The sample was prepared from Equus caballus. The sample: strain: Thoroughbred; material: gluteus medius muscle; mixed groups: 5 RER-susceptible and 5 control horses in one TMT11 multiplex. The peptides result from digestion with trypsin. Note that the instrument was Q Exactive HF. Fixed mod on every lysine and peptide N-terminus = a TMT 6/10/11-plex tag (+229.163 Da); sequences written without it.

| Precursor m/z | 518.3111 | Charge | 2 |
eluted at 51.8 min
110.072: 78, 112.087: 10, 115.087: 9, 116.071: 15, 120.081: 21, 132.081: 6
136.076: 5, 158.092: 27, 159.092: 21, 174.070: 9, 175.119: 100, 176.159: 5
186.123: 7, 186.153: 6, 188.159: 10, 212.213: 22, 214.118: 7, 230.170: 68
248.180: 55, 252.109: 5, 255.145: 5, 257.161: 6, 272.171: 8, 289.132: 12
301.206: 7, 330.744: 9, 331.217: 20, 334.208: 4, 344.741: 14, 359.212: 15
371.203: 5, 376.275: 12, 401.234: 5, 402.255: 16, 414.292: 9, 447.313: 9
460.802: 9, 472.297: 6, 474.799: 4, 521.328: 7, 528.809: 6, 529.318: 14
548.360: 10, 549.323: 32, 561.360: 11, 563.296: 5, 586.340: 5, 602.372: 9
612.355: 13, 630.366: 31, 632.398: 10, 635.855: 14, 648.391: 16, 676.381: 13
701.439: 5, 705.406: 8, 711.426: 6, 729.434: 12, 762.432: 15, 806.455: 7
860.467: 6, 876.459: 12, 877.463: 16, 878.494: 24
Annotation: y1 at 175.12, y6 at 705.41, b1 at 331.22, b2 at 402.26, b3 at 549.32, b4 at 648.39, b5 at 762.43, y1-NH3 at 158.09, y2-NH3 at 257.16, y3-NH3 at 371.20, a3 at 521.33, R-NH3 immonium at 112.09, F immonium at 120.08, cleaved tag at 230.17
Peptide matches:
  TAFVNVR (confidence 99%)
Calculated mass: 1034.6076 Da
Share of listed intensity explained: 36%
Source protein: Titin (TTN, A0A5F5PKC5)
Neutral mass: 1034.608 Da
Order taken from the database: none
Probably mixed in: ELGTVMR, 2+, precursor 517.80. Ions: b2 at 472.30, b3 at 529.32, y5 at 563.30, b4 at 630.37, y6 at 676.38, b5 at 729.43